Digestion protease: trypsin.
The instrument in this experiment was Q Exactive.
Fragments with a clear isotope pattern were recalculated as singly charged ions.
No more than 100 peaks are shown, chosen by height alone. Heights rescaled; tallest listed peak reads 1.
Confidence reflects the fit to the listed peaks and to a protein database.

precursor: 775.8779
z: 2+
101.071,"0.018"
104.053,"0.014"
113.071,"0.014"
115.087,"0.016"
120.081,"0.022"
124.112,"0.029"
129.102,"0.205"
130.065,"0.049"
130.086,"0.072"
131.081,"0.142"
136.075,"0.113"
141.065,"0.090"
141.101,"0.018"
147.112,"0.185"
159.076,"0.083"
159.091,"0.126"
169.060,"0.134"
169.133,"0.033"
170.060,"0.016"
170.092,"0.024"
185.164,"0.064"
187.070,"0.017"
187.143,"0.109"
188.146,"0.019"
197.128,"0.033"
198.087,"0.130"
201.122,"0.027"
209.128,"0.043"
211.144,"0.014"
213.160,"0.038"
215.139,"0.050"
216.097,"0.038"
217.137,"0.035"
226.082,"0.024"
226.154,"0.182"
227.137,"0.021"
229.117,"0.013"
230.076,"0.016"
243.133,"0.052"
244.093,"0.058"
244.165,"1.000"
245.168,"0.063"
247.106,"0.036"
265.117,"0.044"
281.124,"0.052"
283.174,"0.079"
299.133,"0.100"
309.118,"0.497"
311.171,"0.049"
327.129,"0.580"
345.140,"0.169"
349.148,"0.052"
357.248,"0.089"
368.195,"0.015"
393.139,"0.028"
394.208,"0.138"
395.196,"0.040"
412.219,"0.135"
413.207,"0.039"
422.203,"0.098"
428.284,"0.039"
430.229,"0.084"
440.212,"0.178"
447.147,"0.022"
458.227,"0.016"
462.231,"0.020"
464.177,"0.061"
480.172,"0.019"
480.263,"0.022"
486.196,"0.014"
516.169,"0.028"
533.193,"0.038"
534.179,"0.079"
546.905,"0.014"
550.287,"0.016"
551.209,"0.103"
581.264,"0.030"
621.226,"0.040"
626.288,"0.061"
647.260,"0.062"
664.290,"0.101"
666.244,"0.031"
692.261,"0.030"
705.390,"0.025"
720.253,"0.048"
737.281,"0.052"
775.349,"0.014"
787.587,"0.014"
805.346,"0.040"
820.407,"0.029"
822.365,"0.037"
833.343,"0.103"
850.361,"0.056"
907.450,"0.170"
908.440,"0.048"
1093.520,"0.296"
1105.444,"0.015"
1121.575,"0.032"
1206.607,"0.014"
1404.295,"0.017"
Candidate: EGGTIWSDNYAIPK
Est. probability: 0.99
Other contenders: -
Mods: none
Theoretical neutral mass: 1549.7413 Da
Error: -0.0 ppm
Order taken from the database: E1-G2, N9-Y10
Matched peaks: 244.165 (y2+); 327.129 (b4-H2O+); 1093.520 (y9+); 129.102 (y1-H2O+); 147.112 (y1+); 226.154 (y2-H2O+); 440.212 (b5-H2O+); 907.450 (y8+); 345.140 (b4+); 169.060 (b2-H2O+); 159.091 (W immonium); 136.075 (Y immonium); 187.143 (internal TI-CO); 357.248 (y3+); 430.229 (a5+); 159.076 (a2+); 130.086 (y1-NH3+); 245.168 (y2+ iso1); 464.177 (internal DNYA); 626.288 (b6-H2O+); 244.093 (b3+); 349.148 (internal NYA); 215.139 (internal TI); 428.284 (y4+); 216.097 (a3+); 197.128 (internal TI-H2O); 820.407 (y7+); 393.139 (internal DNY); 705.390 (y6+); 226.082 (b3-H2O+); 227.137 (y2-NH3+); 462.231 (internal NYAI); 188.146 (internal TI-CO iso1); 480.172 (internal SDNY); 187.070 (b2+); 230.076 (internal DN); 458.227 (b5+); 1105.444 (b10-H2O+); 1206.607 (y10+); 211.144 (internal IP)